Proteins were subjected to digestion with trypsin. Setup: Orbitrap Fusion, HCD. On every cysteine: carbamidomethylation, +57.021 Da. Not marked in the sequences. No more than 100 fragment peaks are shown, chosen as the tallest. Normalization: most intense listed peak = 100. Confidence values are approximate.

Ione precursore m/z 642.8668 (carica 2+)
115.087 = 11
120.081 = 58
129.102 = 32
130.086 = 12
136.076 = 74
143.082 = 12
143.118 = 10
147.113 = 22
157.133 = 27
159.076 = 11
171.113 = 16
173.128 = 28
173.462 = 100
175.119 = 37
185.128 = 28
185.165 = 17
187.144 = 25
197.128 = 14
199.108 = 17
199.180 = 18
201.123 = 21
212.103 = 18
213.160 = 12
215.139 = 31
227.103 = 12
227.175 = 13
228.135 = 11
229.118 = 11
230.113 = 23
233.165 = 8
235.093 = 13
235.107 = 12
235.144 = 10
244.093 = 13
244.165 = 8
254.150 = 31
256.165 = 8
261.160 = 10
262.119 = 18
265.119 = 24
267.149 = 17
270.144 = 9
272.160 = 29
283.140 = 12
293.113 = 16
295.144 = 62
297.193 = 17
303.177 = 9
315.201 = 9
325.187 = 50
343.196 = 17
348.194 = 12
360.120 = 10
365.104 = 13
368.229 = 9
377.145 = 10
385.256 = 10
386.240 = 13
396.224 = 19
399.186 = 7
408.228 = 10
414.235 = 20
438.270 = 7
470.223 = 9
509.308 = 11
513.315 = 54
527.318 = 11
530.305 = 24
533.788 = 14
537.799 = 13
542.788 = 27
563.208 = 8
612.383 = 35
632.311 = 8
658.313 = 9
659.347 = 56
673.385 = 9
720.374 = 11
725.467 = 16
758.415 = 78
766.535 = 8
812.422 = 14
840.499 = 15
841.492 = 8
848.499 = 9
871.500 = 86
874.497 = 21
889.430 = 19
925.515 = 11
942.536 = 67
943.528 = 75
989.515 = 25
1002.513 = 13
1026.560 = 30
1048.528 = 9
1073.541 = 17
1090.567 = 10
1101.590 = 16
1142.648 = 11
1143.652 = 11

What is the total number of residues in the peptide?
12 residues.

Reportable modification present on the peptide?
No, nothing to report.

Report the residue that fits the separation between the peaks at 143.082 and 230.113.
Measured gap 87.031 versus residue mass 87.032: a match to serine (S).

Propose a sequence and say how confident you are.
AASLALVENLQR 99%

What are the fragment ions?
mz,ion
175.119,y1
303.177,y2
530.305,y4
659.347,y5
758.415,y6
871.500,y7
942.536,y8
1142.648,y10
143.082,b2
230.113,b3
343.196,b4
414.235,b5
527.318,b6
925.515,y8-NH3
212.103,b3-H2O
325.187,b4-H2O
396.224,b5-H2O
509.308,b6-H2O
115.087,a2
315.201,a4
386.240,a5
254.150,ASL-H2O internal
272.160,ASL internal
1143.652,y10 13C

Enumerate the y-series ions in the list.
y1, y2, y4, y5, y6, y7, y8 and y10.